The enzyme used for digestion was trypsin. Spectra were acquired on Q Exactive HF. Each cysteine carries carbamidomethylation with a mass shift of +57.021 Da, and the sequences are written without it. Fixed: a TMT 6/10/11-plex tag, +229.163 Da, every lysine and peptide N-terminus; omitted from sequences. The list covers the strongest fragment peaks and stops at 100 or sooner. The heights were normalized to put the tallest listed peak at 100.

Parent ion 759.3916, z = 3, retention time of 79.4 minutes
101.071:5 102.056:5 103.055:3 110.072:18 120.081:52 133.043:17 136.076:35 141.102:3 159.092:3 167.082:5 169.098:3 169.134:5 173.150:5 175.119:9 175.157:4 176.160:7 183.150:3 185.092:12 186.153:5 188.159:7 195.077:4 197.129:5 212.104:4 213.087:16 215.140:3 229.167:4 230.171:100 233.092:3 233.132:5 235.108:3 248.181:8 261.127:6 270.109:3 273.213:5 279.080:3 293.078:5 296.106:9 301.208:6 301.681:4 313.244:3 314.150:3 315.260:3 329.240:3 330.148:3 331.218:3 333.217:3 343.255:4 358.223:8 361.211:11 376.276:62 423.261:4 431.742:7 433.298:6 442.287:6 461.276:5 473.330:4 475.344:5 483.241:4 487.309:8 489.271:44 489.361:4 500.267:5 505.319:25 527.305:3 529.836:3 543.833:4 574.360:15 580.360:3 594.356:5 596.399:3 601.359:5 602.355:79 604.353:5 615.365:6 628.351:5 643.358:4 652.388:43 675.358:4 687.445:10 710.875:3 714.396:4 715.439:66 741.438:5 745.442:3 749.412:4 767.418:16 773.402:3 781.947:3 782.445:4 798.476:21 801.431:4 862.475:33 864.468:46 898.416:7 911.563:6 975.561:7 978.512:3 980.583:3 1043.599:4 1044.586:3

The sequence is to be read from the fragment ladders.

Precursor m/z 759.3916, charge 3+, neutral mass 2275.153 Da.

From a start of water plus a proton (19.018), the y ions read from the C-terminal end:
y1 376.276: +357.258 = K(+229.16)
y2 505.319: +129.043 = E
y3 652.388: +147.069 = F
y4 767.418: +115.030 = D
y5 864.468: +97.050 = P
y6 978.512: +114.044 = N
Final y -> MH+: 1297.65 = a gap that this step does not resolve

b-ion series, N-terminus onward, starting at 1.007 (a proton):
b1 361.211: +360.204 = M with the terminal +229.16
b2 489.271: +128.060 = Q
b3 602.355: +113.084 = L/I
b4 715.439: +113.084 = L/I
b5 862.475: +147.036 = M(+15.99)
b6 975.561: +113.086 = L/I

From b 975.561, y 978.512 and the neutral mass: 323.09 = a gap, perhaps C(+57.02) + Y

That gives MQLLM[Oxidation]L[323.09 Da]NPDFEK; these steps do not settle the rest. L stands for leucine or isoleucine, which have the same mass.

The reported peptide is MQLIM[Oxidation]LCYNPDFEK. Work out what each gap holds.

- C[Carbamidomethyl]Y: calculated 323.094, observed 323.09
Peptide mass: 2275.146 Da (calculated).

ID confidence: firm, 99%
Labelled peaks: {"376.276": "y1 +K", "505.319": "y2 +E", "652.388": "y3 +F", "767.418": "y4 +D", "864.468": "y5 +P", "978.512": "y6 +N", "361.211": "b1 +M", "489.271": "b2 +Q", "602.355": "b3 +L", "715.439": "b4 +I", "862.475": "b5 +M[Oxidation]", "975.561": "b6 +L", "487.309": "y2-H2O", "749.412": "y4-H2O", "798.476": "b5-CH4SO", "911.563": "b6-CH4SO", "333.217": "a1", "461.276": "a2", "574.360": "a3", "687.445": "a4", "185.092": "internal PD-CO", "212.104": "internal NP", "213.087": "internal PD", "233.132": "internal IM[Oxidation]-CO", "261.127": "internal IM[Oxidation]", "101.071": "imm(Q)", "102.056": "imm(E)", "120.081": "imm(F)", "133.043": "imm(C(cam))", "136.076": "imm(Y)", "230.171": "tag ion"}